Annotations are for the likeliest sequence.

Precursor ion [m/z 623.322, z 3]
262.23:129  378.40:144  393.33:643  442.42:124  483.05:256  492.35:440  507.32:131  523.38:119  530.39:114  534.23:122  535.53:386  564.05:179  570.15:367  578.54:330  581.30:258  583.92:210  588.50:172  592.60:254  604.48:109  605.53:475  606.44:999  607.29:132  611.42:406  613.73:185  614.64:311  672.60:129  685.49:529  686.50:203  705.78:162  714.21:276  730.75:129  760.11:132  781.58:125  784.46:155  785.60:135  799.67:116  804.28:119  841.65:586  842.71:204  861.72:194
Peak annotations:
262.23  y2 +DK
685.49  y5 +FEF
784.46  y6 +V
841.65  y7 +G
535.53  y9^2 +PM
564.05  y10^2 +G
714.21  y12^2 +WN
442.42  b4
799.67  b7 +WNG
592.60  b11^2
730.75  b13^2 +FE
804.28  b14^2 +F
781.58  b7-H2O
861.72  b15^2 or y15-H2O^2
686.50  y5+i
842.71  y7+i
Rank 1: KTVIWNGPMGVFEFDK
Reliability: 99%
Mods: none
Calculated mass: 1866.9338 Da
Share of listed intensity explained: 36%
Cleavages seen: 8 of 15
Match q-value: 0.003
Neutral mass: 1866.944 Da
Residues the ladder does not order: K1-I4, W5-N6, P8-M9, F12-E13, D15-K16

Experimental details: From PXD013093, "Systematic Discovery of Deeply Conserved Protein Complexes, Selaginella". Organism of origin: Selaginella moellendorffii. Conditions of this sample: run type: fraction series; material: green tissue; extract: native protein extract, size exclusion chromatography; fraction: SEC fraction 26. Proteolysis: trypsin. For these measurements the instrument was Orbitrap Fusion Lumos. Fragment masses are of low resolution, good to about 0.5 m/z.